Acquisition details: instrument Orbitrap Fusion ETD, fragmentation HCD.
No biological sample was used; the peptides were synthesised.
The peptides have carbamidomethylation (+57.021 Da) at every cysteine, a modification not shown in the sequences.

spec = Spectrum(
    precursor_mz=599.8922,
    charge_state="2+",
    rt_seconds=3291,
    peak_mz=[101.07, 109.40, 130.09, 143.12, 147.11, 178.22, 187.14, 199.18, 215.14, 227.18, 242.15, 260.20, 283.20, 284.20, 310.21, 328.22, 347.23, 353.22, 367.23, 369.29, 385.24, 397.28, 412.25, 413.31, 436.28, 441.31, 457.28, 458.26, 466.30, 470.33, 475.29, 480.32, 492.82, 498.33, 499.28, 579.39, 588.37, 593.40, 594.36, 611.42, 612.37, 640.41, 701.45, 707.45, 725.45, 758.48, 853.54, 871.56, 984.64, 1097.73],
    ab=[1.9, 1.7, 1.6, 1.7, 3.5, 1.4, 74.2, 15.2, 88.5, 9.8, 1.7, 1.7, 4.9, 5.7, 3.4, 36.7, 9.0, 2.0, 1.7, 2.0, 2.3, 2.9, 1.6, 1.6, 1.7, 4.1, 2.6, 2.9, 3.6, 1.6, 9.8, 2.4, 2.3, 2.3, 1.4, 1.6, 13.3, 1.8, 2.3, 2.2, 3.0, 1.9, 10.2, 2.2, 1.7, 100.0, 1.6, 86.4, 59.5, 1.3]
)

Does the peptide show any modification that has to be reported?
Nope.

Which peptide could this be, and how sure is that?
TLILGLIQSIK (prob. 99%)

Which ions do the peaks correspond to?
* 101.07 = Imm-Q
* 130.09 = y1-NH3
* 147.11 = y1
* 187.14 = a2
* 199.18 = internal-LI-CO
* 215.14 = b2
* 227.18 = internal-LI
* 242.15 = internal-IQ
* 260.20 = y2
* 284.20 = internal-ILG
* 310.21 = b3-H2O
* 328.22 = b3
* 347.23 = y3
* 397.28 = internal-LILG
* 412.25 = internal-GLIQ
* 413.31 = a4
* 436.28 = y8^2+
* 441.31 = b4
* 457.28 = y4-H2O
* 458.26 = y4-NH3
* 470.33 = a5
* 475.29 = y4
* 480.32 = b5-H2O
* 492.82 = y9^2+
* 498.33 = b5
* 588.37 = y5
* 593.40 = b6-H2O
* 701.45 = y6
* 758.48 = y7
* 853.54 = y8-H2O
* 871.56 = y8
* 984.64 = y9
* 1097.73 = y10